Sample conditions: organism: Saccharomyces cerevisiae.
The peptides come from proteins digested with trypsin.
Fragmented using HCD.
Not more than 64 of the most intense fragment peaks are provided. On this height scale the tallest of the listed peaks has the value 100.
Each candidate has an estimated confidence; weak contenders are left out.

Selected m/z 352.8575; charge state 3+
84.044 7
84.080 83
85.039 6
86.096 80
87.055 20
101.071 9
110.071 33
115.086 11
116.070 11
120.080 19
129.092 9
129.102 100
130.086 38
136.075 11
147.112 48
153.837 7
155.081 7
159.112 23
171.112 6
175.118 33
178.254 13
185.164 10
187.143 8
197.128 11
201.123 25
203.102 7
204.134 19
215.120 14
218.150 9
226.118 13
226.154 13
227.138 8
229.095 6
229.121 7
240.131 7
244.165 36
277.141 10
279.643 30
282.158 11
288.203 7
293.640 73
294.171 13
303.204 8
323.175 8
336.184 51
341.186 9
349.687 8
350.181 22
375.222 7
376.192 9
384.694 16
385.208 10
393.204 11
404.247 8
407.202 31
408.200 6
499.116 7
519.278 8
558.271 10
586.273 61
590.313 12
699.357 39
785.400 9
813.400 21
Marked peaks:
147.11 y1
244.17 y2
294.17 b2
229.12 b3++
586.27 b4
293.64 b4++
699.36 b5
350.18 b5++
813.40 b6
407.20 b6++
129.10 y1-H2O
130.09 y1-NH3
226.15 y2-H2O
227.14 y2-NH3
341.19 y3-NH3
277.14 b2-NH3
785.40 a6
84.04 immonium E-H2O
84.08 immonium K-NH3
86.10 immonium L/I
87.06 immonium N
110.07 immonium H
136.08 immonium Y
Possible identities:
1. HRYEINPK | 99%
Modified residues: none
Calculated mass: 1055.5512 Da
Intensity explained: 60%
Bonds covered: 6 of 7
Observed mass: 1055.551 Da
Residues the ladder does not order: H1-R2